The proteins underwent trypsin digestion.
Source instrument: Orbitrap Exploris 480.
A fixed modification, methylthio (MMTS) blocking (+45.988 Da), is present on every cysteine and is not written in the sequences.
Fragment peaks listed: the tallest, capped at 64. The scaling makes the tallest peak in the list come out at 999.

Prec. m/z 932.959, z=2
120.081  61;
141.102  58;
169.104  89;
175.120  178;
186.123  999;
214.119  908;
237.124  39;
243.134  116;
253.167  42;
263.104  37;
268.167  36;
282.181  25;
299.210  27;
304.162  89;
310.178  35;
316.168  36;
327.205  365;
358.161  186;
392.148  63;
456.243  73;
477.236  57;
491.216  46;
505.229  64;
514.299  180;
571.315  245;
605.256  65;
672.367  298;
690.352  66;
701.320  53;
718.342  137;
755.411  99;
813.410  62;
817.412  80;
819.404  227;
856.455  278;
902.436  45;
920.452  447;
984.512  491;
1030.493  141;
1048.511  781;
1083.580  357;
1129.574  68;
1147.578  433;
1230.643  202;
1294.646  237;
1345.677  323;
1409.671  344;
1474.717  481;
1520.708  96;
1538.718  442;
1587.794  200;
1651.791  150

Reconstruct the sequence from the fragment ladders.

Precursor neutral mass is 1863.903 Da (m/z 932.959, charge state 2+).

We read the y series from the C-terminus, starting from water plus a proton (19.018):
y1 175.120: +156.102 = R
y2 304.162: +129.042 = E
y4 514.299: +210.137 = perhaps L/I + P (order unknown)
y5 571.315: +57.016 = G
y6 672.367: +101.052 = T
y7 819.404: +147.037 = M(+15.99)
y8 920.452: +101.048 = T
y9 1048.511: +128.059 = Q
y10 1147.578: +99.067 = V
y11 1294.646: +147.068 = F
y12 1409.671: +115.025 = D
y13 1538.718: +129.047 = E
y14 1651.791: +113.073 = L/I
Step from the final y ion to the whole peptide (MH+): 213.12 = perhaps G + R, or N + V (order unknown)

b ladder, read from the N-terminal end, beginning with a proton (1.007):
b2 214.119: +213.112 = perhaps G + R, or N + V (order unknown)
b3 327.205: +113.086 = L/I
b4 456.243: +129.038 = E
b6 718.342: +262.099 = perhaps C(+45.99) + L/I, or D + F, or M + M (order unknown)
b7 817.412: +99.070 = V

These singly charged ions give only part of the sequence: [gap 213.112]LEDFVQTM[+15.9949]TG[gap 210.137]ER. Mass does not tell L from I, so L stands for either.

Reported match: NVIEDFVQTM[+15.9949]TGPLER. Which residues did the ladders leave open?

213.112 = NV (calculated 213.111)
210.137 = PL (calculated 210.137)
The peptide's calculated mass is 1863.904 Da.

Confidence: 0.99
Explained peaks:
F immonium: 120.081
y1: 175.120
a2: 186.123
b2: 214.119
int. IE: 243.134
int. DF: 263.104
int. GPL: 268.167
a3: 299.210
y2: 304.162
b3-NH3: 310.178
b3: 327.205
int. IED: 358.161
int. EDF: 392.148
b4: 456.243
int. EDFV: 491.216
int. IEDF: 505.229
y4: 514.299
y5: 571.315
y6: 672.367
b6-NH3: 701.320
b6: 718.342
b7: 817.412
y7: 819.404
y8-CH4SO: 856.455
y8-H2O: 902.436
y8: 920.452
y9-CH4SO: 984.512
y9-H2O: 1030.493
y9: 1048.511
y10-CH4SO: 1083.580
y10-H2O: 1129.574
y10: 1147.578
y11-CH4SO: 1230.643
y11: 1294.646
y12-CH4SO: 1345.677
y12: 1409.671
y13-CH4SO: 1474.717
y13-H2O: 1520.708
y13: 1538.718
y14-CH4SO: 1587.794
y14: 1651.791